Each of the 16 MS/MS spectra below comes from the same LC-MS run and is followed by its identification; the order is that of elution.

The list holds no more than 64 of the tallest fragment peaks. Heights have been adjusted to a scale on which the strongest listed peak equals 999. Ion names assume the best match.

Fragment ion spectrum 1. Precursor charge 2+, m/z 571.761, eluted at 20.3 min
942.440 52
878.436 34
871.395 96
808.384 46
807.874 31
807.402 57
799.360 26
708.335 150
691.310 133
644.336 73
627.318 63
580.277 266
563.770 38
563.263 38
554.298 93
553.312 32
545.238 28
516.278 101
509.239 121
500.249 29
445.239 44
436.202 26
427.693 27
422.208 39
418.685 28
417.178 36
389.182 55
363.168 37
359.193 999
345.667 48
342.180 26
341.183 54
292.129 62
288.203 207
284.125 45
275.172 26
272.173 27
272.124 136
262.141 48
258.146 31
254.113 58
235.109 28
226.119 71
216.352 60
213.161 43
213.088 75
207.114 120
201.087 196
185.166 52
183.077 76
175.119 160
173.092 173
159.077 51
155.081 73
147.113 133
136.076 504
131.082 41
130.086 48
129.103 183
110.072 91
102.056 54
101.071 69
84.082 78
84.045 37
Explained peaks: imm E-H2O (84.045), imm K-NH3 (84.082), imm Q (101.071), a1 (102.056), y1-H2O (129.103), y1-NH3 (130.086), internal-AS-CO (131.082), imm Y (136.076), y1 (147.113), internal-AS (159.077), a2 (173.092), b2-H2O (183.077), b2 (201.087), internal-AY-CO (207.114), internal-AY (235.109), b3-H2O (254.113), y2-NH3 (258.146), b3 (272.124), y2 (275.172), internal-YQ (292.129), y6-H2O^2+ (345.667), internal-AYQ (363.168), b4-H2O (417.178), y3 (422.208), y7-NH3^2+ (427.693), y7^2+ (436.202), y4-CH4SO (445.239), y4 (509.239), y5-CH4SO (516.278), b5-H2O (545.238), y5 (580.277), y6-CH4SO (644.336), y6-NH3 (691.310), y6 (708.335), y7-CH4SO (807.402), y7 (871.395), y8-CH4SO (878.436), y8 (942.440)
Plausible peptides:
  EAAYQASM(ox)QK, 0.99
Elemental formula: C47H75N13O18S

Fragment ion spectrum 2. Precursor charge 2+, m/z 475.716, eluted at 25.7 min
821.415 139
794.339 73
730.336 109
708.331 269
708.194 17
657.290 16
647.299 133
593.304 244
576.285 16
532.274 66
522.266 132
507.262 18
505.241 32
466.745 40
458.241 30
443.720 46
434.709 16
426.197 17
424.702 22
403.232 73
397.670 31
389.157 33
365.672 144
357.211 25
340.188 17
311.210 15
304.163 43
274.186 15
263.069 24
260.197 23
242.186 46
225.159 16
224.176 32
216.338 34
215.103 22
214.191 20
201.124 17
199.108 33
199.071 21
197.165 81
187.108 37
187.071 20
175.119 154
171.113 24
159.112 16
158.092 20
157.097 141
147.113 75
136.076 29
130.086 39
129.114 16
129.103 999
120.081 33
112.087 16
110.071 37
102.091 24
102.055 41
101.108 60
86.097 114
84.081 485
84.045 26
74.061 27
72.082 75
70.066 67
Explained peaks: imm V (72.082), imm E-H2O (84.045), imm E (102.055), imm R-NH3 (112.087), a2 (129.103), imm R (129.114), b2 (157.097), y1-NH3 (158.092), y1 (175.119), y2 (304.163), y6-CH4SO^2+ (365.672), y6-NH3^2+ (389.157), y6^2+ (397.670), y3 (403.232), p-CH4SO^2+ (443.720), y4 (532.274), y5 (647.299), y6-CH4SO (730.336), y6 (794.339)
Plausible peptides:
  GVM(ox)DEVER, 0.99
Elemental formula: C37H63N11O16S

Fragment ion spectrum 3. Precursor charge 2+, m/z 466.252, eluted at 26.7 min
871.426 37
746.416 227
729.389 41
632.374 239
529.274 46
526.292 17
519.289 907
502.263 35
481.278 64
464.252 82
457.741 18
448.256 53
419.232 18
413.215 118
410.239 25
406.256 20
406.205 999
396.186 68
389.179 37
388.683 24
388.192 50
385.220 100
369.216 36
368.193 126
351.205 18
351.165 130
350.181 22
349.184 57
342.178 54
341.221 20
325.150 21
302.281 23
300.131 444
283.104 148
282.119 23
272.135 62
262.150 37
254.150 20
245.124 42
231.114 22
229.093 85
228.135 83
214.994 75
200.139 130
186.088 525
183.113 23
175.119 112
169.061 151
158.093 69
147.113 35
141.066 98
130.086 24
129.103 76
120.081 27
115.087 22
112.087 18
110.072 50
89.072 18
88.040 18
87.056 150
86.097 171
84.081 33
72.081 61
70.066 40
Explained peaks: imm L/I (86.097), imm N (87.056), imm R-NH3 (112.087), a2 (158.093), b2-NH3 (169.061), y1 (175.119), b2 (186.088), internal-NL-CO (200.139), internal-NL (228.135), internal-NN (229.093), y2-NH3 (245.124), y2 (262.150), a3 (272.135), b3-H2O (282.119), b3-NH3 (283.104), b3 (300.131), internal-NLI (341.221), internal-NNL (342.178), y3 (349.184), a4 (385.220), y4-H2O (388.192), y4-NH3 (389.179), b4-NH3 (396.186), y4 (406.205), b4 (413.215), p-NH3^2+ (457.741), y5-NH3 (502.263), y5 (519.289), y6 (632.374), y7-NH3 (729.389), y7 (746.416)
Plausible peptides:
  ANNLIGSSR, 0.99
Elemental formula: C37H66N14O14

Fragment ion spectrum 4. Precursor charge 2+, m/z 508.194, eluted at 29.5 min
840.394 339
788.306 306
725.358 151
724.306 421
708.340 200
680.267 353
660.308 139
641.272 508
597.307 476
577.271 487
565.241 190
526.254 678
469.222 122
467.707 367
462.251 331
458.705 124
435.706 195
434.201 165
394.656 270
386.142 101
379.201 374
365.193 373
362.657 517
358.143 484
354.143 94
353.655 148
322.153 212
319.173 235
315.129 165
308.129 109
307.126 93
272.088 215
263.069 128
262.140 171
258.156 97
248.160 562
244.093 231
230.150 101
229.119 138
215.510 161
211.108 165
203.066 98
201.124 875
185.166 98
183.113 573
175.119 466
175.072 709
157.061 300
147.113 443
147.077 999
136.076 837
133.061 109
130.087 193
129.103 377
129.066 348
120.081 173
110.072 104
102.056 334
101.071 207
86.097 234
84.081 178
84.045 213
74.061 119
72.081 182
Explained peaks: imm Y (136.076), y1 (175.119), y3 (319.173), y4 (434.201), y5 (565.241), y6 (680.267)
Plausible peptides:
  DGYDMDGSR, 0.90
Elemental formula: C39H58N12O18S

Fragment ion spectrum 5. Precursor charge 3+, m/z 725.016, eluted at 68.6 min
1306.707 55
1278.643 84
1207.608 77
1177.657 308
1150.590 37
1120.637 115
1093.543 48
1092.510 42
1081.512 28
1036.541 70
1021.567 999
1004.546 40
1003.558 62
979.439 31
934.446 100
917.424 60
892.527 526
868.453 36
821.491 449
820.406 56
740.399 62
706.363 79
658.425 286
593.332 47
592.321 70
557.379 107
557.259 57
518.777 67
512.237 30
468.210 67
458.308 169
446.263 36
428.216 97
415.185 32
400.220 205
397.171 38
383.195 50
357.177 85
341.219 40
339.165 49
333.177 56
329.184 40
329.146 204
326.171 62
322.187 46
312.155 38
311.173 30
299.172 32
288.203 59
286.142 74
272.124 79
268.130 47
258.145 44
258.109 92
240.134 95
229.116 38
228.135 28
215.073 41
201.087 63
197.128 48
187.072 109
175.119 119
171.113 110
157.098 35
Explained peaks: y1 (175.119), b3-H2O (240.134), b3 (258.145), y2 (322.187), y5 (592.321), y6 (706.363), y7 (820.406), y8-NH3 (917.424), y8 (934.446), b9 (979.439), y9 (1081.512)
Plausible peptides:
  GSIEFKDDSLFNNNGNVFR, 0.90
Elemental formula: C95H141N27O32
Probably mixed in: AVAGGGPAQFFLGEK, 2+, precursor 724.88. Ions: b2 (171.113), b4 (299.172), y3 (333.177), y4 (446.263), y5 (593.332), y6 (740.399), y7 (868.453), y9 (1036.541), y11 (1150.590), y12 (1207.608), y13 (1278.643)

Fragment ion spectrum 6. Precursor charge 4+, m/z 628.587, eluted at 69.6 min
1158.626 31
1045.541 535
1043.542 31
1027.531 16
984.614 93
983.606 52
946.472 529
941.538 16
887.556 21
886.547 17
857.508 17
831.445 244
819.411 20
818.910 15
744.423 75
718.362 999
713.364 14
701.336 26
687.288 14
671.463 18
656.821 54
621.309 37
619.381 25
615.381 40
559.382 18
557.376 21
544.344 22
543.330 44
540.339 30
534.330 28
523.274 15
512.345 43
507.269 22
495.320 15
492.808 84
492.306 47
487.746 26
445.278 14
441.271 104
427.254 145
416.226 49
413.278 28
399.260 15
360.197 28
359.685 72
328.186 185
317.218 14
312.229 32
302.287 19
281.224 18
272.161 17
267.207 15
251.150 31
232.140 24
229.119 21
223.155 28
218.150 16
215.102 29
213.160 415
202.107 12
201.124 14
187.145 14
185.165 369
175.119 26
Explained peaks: y2-NH3 (201.124), y2 (218.150), a2 (223.155), b2 (251.150), y3 (317.218), y4 (445.278), y5 (544.344), y6 (615.381), b11^2+ (656.821), b5 (687.288), b12^2+ (713.364), y7 (744.423), b15-H2O^2+ (818.910), b15-H2O^2+ iso1 (819.411), y8 (857.508), y9-NH3 (941.538)
Plausible peptides:
  HIFC(cam)EKPIATDLAGTIEAVQVAK, 0.90
Elemental formula: C112H183N29O34S
Probably mixed in: VLVDLPNFQGR, 2+, precursor 629.35. Ions: y1 (175.119), b2 (213.160), y2 (232.140), b3 (312.229), y3 (360.197), b4 (427.254), y4 (507.269), b5 (540.339), y5 (621.309), y6 (718.362), y7 (831.445), y8 (946.472), y9 (1045.541), y10 (1158.626)

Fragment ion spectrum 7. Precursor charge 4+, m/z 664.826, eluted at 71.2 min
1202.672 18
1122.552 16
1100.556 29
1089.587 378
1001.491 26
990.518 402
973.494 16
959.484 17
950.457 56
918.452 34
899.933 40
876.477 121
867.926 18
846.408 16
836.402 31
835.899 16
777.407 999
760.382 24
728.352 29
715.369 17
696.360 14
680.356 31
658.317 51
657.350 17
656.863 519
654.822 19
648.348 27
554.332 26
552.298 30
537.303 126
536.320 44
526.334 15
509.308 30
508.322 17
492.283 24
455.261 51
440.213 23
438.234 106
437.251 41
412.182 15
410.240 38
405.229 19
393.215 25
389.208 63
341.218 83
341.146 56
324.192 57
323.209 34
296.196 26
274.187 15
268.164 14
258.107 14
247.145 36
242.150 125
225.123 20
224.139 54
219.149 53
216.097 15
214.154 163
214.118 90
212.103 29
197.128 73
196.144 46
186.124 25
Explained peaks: a2 (219.149), b2 (247.145), y9^2+ (654.822), b6 (658.317), y10-CH4SO^2+ (696.360), y5 (715.369), y10^2+ (728.352), y12^2+ (835.899), y12^2+ iso1 (836.402), y6 (846.408), y14-CH4SO^2+ (867.926), y14^2+ (899.933), y15-CH4SO^2+ (918.452), y15^2+ (950.457), y7 (959.484), y8 (1122.552)
Plausible peptides:
  VFAPNEVTGASQFWYLMHQM(ox)RK, 0.85
  VFAPNEVTGASQFWYLM(ox)HQMRK, 0.05
The fragments leave the site open.
Elemental formula: C121H178N32O32S2

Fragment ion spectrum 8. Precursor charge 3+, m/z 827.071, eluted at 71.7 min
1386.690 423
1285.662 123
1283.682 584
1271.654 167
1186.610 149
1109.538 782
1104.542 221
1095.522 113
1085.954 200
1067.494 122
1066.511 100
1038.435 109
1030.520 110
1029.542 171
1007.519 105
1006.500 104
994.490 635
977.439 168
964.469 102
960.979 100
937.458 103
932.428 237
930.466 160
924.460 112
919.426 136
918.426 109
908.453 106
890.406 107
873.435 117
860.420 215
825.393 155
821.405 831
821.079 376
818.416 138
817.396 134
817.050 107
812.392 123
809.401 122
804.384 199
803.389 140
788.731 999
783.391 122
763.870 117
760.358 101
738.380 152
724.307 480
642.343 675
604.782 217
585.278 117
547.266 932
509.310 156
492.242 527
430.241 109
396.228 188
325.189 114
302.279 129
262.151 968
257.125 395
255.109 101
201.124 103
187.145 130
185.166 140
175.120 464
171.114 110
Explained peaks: internal-LG (171.114), y1 (175.120), internal-SI (201.124), b2-NH3 (255.109), y2 (262.151), internal-VSSR (430.241), y4 (492.242), y10^2+ (547.266), y11^2+ (604.782), b7 (760.358), y22^3+ (788.731), p-H2O^3+ (821.079), p-NH3^3+ (821.405), y16^2+ (860.420), b8 (873.435), y8-NH3 (890.406), b17^2+ (908.453), b9 (930.466), y9-NH3 (977.439), b19^2+ (994.490), b10 (1029.542), y21-H2O^2+ (1095.522), y21^2+ (1104.542), b21^2+ (1109.538), b12 (1271.654), b13 (1386.690)
Plausible peptides:
  DRSSNSILGVLEDVSSRGDTESR, 0.99
Elemental formula: C98H167N33O42

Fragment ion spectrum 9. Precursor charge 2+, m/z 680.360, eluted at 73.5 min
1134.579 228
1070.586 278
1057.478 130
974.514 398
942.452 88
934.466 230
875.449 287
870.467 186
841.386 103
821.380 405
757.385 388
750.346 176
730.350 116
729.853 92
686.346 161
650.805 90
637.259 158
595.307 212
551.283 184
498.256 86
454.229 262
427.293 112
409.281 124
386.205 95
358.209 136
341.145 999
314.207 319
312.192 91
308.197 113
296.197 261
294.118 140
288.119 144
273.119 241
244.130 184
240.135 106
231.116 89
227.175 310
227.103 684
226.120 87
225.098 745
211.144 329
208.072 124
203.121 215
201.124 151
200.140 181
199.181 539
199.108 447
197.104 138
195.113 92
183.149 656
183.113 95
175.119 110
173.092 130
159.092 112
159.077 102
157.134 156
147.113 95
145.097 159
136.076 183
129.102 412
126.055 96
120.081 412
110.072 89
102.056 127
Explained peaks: imm E (102.056), b2 (159.077), y1 (175.119), b3 (273.119), a4 (358.209), b4 (386.205), y7 (875.449), y8 (974.514)
Plausible peptides:
  ASNIVEDLETLR, 0.90
Elemental formula: C57H98N16O22
Probably mixed in: LISLIAIEEGM(ox)R, 2+, precursor 680.88. Ions: b2 (227.175), b3 (314.207), b4 (427.293), y5 (637.259), y6 (750.346), y7 (821.380), y8 (934.466), y10 (1134.579)

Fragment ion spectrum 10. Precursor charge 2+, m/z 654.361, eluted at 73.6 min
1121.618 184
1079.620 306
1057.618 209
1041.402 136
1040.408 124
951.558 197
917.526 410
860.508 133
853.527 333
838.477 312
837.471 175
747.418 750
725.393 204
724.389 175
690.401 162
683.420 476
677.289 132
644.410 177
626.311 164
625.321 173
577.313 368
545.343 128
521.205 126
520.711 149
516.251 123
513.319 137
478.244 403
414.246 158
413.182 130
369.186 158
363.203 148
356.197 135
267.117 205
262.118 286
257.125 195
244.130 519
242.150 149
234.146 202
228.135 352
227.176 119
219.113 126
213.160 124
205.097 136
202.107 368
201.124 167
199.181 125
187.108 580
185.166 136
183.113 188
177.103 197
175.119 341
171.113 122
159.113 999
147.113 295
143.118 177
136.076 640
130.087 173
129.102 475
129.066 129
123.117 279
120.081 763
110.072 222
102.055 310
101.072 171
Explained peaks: imm F (120.081), a2 (159.113), y1 (175.119), b2 (187.108), internal-GLG (228.135), b3 (244.130), internal-GFG (262.118), y4-CH4SO (414.246), y4 (478.244), y5-CH4SO (513.319), y5 (577.313), y7-CH4SO (683.420), y6 (690.401), y7 (747.418), y9-CH4SO (853.527), y8 (860.508), y9 (917.526), y11-CH4SO (1057.618), y11 (1121.618)
Plausible peptides:
  SVGFGLGLVGM(ox)VR, 0.99
Elemental formula: C58H98N16O16S

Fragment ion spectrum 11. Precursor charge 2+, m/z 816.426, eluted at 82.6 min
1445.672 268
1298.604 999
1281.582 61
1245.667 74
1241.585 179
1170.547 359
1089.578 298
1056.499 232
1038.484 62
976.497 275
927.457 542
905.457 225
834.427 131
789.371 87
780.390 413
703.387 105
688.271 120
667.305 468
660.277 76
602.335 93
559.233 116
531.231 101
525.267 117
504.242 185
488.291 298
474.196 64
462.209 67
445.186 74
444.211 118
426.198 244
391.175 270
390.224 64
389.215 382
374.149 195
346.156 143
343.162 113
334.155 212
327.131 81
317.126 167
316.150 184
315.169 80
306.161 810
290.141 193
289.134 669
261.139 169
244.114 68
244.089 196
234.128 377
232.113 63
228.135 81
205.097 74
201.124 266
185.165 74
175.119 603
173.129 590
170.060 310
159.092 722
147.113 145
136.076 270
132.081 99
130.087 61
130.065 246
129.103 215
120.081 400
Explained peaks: y1-H2O (129.103), y1-NH3 (130.087), y1 (147.113), a2 (173.129), b2 (201.124), internal-AGV (228.135), b3 (316.150), internal-VDAG (343.162), b5-H2O (426.198), b5 (444.211), y4 (488.291), b6-H2O (525.267), y5 (602.335), y6 (703.387), y7 (834.427), y8 (905.457), y9 (976.497), y10 (1089.578), y12 (1245.667)
Plausible peptides:
  TVDAGVLAAMTNPMLK, 0.99
Elemental formula: C70H122N18O22S2

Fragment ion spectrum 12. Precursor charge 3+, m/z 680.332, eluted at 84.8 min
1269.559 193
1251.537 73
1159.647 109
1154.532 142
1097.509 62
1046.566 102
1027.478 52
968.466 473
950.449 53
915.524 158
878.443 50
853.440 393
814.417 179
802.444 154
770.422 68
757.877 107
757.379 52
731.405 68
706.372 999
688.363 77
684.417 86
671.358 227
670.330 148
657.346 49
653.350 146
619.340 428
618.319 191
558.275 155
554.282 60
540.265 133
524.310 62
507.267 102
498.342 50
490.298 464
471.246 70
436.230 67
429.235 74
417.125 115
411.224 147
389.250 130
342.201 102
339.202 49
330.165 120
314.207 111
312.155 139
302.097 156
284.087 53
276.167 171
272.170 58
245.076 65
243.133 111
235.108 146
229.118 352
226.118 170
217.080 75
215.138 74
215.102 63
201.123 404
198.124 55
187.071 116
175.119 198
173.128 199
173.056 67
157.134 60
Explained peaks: internal-DG (173.056), y1 (175.119), internal-GE (187.071), a2 (201.123), internal-VD (215.102), internal-TL (215.138), internal-ES (217.080), b2 (229.118), internal-FS (235.108), internal-EI (243.133), internal-ED (245.076), y2 (276.167), internal-DGE-H2O (284.087), internal-DGE (302.097), internal-IES-H2O (312.155), a3 (314.207), internal-IES (330.165), b3 (342.201), y3 (389.250), internal-DGED (417.125), internal-ESLV (429.235), b4 (471.246), y4 (490.298), b5-H2O (540.265), b5 (558.275), y5 (619.340), b6-H2O (653.350), b6 (671.358), y6-H2O (688.363), y6 (706.372), b7 (770.422), y7 (853.440), y8-H2O (950.449), y8 (968.466), y9 (1097.509), y10 (1154.532), y11-H2O (1251.537), y11 (1269.559)
Plausible peptides:
  VEIESLVDGEDFSETLTR, 0.99
Elemental formula: C87H139N21O35
Probably mixed in: TVLMLADQLLSR, 2+, precursor 680.39. Ions: y6 (731.405), y7 (802.444), y8 (915.524), y9 (1046.566), y10 (1159.647)

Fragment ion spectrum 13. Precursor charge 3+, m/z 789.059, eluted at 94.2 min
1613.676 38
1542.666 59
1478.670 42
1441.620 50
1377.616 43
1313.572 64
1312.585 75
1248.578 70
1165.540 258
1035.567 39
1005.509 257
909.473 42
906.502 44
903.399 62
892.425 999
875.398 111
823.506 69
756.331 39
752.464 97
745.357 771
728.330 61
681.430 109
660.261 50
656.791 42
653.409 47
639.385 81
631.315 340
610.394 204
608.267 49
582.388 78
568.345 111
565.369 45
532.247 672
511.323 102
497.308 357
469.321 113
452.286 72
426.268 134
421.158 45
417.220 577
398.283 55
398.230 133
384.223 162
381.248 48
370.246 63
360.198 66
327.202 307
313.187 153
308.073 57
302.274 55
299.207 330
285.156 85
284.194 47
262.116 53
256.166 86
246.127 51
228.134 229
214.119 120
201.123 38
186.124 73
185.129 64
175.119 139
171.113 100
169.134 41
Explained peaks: b2 (171.113), y1 (175.119), internal-AI (185.129), internal-NV-CO (186.124), internal-NV (214.119), b3 (228.134), internal-GVV (256.166), internal-FN (262.116), internal-VAI (284.194), a4 (299.207), internal-M(ox)C(cam) (308.073), internal-GGVV (313.187), b4 (327.202), y3 (360.198), y4 (417.220), internal-M(ox)C(cam)L (421.158), b5 (426.268), b6 (497.308), y5 (532.247), b7 (610.394), y6 (631.315), y11^2+ (656.791), b8 (681.430), y7-NH3 (728.330), y7 (745.357), b9 (752.464), b10 (823.506), y8-NH3 (875.398), y8 (892.425), y9 (1005.509), y10 (1165.540), y11-CH4SO (1248.578), y11 (1312.585), y12-CH4SO (1377.616), y12 (1441.620), y13-CH4SO (1478.670), y13 (1542.666)
Plausible peptides:
  LGGVVAIAAATEM(ox)C(cam)LFNVDGGQR, 0.99
Elemental formula: C100H165N29O33S2

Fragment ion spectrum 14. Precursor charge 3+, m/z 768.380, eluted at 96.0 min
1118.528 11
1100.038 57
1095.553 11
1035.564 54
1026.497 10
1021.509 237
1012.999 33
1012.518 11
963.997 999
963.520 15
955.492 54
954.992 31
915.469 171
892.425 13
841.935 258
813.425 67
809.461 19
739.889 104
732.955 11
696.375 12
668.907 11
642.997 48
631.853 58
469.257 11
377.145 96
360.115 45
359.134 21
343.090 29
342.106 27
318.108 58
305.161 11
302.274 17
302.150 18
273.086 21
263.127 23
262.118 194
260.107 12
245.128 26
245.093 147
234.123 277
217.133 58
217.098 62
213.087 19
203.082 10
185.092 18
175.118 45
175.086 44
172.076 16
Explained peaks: y1 (175.118), internal-DP-CO (185.092), internal-DP (213.087), internal-PF-CO (217.133), a2 (234.123), b2-NH3 (245.093), internal-PF (245.128), b2 (262.118), internal-PFG (302.150), y2-NH3 (305.161), b3-H2O (359.134), b3-NH3 (360.115), b3 (377.145), y3 (469.257), y10^2+ (631.853), y16^3+ (642.997), y11^2+ (696.375), y12^2+ (739.889), y6 (809.461), y13^2+ (813.425), y14^2+ (841.935), y15^2+ (915.469), y16-H2O^2+ (954.992), y16-H2O^2+ iso1 (955.492), y16^2+ (963.997), y17-NH3^2+ (1012.999), y17^2+ (1021.509), y8 (1035.564)
Plausible peptides:
  NFDPFGFSEARPENLLFFR, 0.99
Elemental formula: C109H151N27O29

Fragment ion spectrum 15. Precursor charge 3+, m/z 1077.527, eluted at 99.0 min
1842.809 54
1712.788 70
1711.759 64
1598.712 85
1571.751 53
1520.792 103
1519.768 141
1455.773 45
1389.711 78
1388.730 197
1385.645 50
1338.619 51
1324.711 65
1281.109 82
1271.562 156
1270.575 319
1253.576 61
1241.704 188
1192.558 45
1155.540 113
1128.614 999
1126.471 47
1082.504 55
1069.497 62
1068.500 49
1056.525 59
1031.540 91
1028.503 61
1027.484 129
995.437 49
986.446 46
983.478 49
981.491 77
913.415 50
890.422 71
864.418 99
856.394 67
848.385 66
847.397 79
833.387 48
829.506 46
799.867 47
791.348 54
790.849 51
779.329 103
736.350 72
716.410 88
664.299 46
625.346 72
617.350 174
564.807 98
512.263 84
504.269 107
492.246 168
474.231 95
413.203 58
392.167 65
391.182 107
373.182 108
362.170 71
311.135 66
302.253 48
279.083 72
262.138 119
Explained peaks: y2 (262.138), internal-MM(ox) (279.083), b3-H2O (373.182), y3 (391.182), internal-LMM(ox) (392.167), internal-LPSD (413.203), b4-H2O (474.231), b4 (492.246), y4 (504.269), y10^2+ (564.807), y5 (617.350), y6 (716.410), internal-PFQYQD (779.329), b14-H2O^2+ (790.849), b14-NH3^2+ (791.348), b14^2+ (799.867), y7 (829.506), b7-NH3 (847.397), b15^2+ (856.394), b7 (864.418), b16-NH3^2+ (913.415), b17-H2O^2+ (986.446), b17^2+ (995.437), b8 (1027.484), y10 (1128.614), b9 (1155.540), y11 (1241.704), b10 (1270.575), y12 (1388.730), y13-CH4SO (1455.773), y13 (1519.768), b14 (1598.712), b16 (1842.809)
Plausible peptides:
  KDFTPFQYQDPSGSLMM(ox)LPSDIVLLEDK, 0.98
Elemental formula: C145H224N32O47S2

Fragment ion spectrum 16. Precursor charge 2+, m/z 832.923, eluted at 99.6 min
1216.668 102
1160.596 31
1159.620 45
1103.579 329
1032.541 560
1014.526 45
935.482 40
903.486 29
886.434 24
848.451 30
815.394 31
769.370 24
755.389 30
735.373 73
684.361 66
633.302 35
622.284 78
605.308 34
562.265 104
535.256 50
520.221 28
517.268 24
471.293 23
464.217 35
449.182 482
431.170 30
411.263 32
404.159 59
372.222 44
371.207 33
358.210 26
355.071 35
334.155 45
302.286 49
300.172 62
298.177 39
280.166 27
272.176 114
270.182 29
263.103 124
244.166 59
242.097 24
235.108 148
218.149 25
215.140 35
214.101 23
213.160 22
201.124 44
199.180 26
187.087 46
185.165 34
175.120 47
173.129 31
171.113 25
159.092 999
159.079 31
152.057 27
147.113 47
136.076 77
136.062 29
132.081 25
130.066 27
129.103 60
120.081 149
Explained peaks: imm F (120.081), y1-H2O (129.103), y1 (147.113), imm W (159.092), y2-NH3 (201.124), y2 (218.149), a2 (235.108), b2 (263.103), internal-WI-CO (272.176), internal-PSI-H2O (280.166), internal-PSI (298.177), internal-WI (300.172), internal-FW (334.155), internal-WIA (371.207), internal-PSIL (411.263), b3-H2O (431.170), b3 (449.182), y4 (464.217), y5 (535.256), b4 (562.265), a5 (605.308), y6 (622.284), b5 (633.302), y7 (735.373), y8 (848.451), y9 (935.482), y10-H2O (1014.526), y10 (1032.541), y11 (1103.579), y12 (1216.668)
Plausible peptides:
  DFWIAPSILSADMAK, 0.99
Elemental formula: C77H117N17O22S

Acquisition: The sample was prepared from Ectocarpus siliculosus. Recorded for this sample: strain: Ec32; material: histones from isolated nuclei; extract: acid-extracted histones, SDS-PAGE gel band, protease digest. The digestion used trypsin. For these measurements the instrument was Q Exactive HF-X and fragmentation was done by HCD.